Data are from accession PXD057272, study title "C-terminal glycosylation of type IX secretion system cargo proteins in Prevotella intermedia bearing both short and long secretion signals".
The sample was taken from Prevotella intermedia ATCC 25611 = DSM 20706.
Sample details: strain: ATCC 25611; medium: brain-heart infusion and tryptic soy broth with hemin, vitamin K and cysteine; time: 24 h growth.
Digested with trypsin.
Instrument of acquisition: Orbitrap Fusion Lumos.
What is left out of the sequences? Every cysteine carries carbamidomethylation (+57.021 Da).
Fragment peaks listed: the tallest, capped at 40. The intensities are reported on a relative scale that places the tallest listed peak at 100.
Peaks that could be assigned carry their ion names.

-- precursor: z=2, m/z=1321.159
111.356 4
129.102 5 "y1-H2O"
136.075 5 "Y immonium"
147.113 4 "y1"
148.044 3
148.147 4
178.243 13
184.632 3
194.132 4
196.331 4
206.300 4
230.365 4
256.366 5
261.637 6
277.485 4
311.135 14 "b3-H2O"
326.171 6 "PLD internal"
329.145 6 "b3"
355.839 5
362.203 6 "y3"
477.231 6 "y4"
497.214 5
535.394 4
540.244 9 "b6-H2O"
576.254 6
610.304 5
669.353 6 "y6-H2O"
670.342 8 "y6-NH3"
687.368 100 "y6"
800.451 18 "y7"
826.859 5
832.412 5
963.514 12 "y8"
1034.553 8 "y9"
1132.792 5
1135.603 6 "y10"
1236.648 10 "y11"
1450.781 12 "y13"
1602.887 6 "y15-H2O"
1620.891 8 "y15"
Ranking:
- EAQAGTYNWGITITTAYLPLDNTK: secure, 99%
Formula: C119H181N29O39
Theoretical neutral mass: 2640.3071 Da
Explained intensity: 72%
Bonds covered: 12 of 23
Stretches of unproven order: E1-Q3, A4-W9, G10-I11, T12-I13, P19-L20, N22-T23